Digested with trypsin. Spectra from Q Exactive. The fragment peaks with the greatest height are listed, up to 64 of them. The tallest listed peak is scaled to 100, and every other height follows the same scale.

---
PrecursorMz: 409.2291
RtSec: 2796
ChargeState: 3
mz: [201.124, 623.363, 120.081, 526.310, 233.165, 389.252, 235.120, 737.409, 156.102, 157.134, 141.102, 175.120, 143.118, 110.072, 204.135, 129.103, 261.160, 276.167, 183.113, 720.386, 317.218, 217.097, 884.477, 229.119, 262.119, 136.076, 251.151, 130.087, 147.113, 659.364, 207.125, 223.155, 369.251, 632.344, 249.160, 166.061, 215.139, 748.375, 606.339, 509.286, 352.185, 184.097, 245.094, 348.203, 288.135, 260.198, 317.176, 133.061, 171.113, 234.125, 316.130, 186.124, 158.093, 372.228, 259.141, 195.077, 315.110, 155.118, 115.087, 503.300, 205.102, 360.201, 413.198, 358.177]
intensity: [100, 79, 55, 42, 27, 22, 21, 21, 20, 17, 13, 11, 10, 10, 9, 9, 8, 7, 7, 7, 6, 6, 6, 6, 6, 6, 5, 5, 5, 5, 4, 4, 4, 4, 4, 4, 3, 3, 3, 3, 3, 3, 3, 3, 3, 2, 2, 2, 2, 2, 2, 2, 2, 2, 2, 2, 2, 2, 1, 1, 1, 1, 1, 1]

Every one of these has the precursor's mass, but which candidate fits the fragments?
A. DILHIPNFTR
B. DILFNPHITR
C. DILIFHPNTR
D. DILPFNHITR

Chosen: B (DILFNPHITR). Count of matched b and y ions: 4 for A, 8 for B, 4 for C and 6 for D.

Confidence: almost certain
What each peak is: [(110.072, "immonium H"), (120.081, "immonium F"), (158.093, "y1-NH3"), (175.120, "y1"), (186.124, "y3-H2O 2+"), (201.124, "a2"), (207.125, "PH-CO internal"), (215.139, "IT internal"), (223.155, "HI-CO internal"), (229.119, "b2"), (233.165, "LF-CO internal"), (234.125, "FN-CO internal"), (235.120, "PH internal"), (251.151, "HI internal"), (259.141, "y2-NH3"), (261.160, "LF internal"), (262.119, "FN internal"), (276.167, "y2"), (348.203, "PHI internal"), (360.201, "y6-H2O 2+"), (372.228, "y3-NH3"), (389.252, "y3"), (509.286, "y4-NH3"), (526.310, "y4"), (606.339, "y5-NH3"), (623.363, "y5"), (720.386, "y6-NH3"), (737.409, "y6"), (884.477, "y7")]